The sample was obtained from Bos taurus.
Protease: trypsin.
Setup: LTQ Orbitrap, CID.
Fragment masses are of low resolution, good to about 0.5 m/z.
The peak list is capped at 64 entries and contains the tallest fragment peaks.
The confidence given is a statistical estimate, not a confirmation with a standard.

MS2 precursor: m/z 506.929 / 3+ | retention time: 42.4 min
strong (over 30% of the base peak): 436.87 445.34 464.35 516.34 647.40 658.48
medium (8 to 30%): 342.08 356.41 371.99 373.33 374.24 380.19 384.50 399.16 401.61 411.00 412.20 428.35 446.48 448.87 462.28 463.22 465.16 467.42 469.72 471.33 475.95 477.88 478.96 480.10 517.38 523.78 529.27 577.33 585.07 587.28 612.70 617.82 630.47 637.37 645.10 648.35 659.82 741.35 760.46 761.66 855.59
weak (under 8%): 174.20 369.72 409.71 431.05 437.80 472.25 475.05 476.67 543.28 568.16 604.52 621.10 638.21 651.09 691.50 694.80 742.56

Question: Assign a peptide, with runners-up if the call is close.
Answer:
1. NSKKEGDLMAAQAR | very strong, 99%

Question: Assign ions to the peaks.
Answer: 445.34: y4, 516.34: y5, 647.40: y6, 436.87: b8++, 648.35: y6 13C, 517.38: y5 13C, 637.37: b12++, 760.46: y7, 380.19: b7++, 374.24: y3, 446.48: y4 13C, 587.28: b5, 174.20: a2